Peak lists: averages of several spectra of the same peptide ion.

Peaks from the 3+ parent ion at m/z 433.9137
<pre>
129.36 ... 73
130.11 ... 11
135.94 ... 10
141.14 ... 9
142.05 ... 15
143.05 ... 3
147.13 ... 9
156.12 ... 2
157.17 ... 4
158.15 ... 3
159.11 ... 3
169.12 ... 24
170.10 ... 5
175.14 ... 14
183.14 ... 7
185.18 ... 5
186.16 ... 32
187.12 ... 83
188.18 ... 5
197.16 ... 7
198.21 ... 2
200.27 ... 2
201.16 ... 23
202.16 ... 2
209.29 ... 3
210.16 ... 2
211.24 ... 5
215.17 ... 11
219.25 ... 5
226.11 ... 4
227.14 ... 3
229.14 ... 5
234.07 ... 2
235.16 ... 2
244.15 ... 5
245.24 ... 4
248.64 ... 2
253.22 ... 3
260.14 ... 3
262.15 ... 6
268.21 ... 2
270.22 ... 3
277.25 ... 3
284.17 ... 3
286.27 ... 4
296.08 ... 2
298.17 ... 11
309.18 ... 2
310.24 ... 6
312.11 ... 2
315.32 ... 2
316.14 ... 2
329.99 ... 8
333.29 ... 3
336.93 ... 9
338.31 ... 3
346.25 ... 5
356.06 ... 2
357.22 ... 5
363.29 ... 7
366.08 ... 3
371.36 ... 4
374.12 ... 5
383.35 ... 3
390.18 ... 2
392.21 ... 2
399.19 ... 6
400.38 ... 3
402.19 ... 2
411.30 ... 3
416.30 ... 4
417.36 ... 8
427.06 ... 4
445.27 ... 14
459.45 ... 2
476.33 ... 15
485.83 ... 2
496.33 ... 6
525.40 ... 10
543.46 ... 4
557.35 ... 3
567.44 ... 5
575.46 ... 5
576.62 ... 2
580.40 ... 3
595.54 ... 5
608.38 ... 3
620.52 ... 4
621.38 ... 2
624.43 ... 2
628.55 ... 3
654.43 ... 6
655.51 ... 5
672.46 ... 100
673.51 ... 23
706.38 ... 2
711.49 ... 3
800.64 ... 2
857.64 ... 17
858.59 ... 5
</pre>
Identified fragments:
y1: 175.14
y4: 476.33
y5: 575.46
y6: 672.46
y6^2: 336.93
y7: 800.64
y8: 857.64
b2: 215.17
b2-H2O: 197.16
a2: 187.12
y5 M+1: 576.62
y6 M+1: 673.51
y8 M+1: 858.59
Proposed sequence: DVDIGKPVLTSR (99%)
Mods: none; Elemental formula: C56H98N16O19; Calculated mass: 1298.7194 Da; Explained intensity: 36%; Cleavages seen: 7 of 11

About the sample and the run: Species: Zea mays. MS/MS fragmentation: HCD. Fragments were measured at unit resolution, so match them within 0.5 m/z.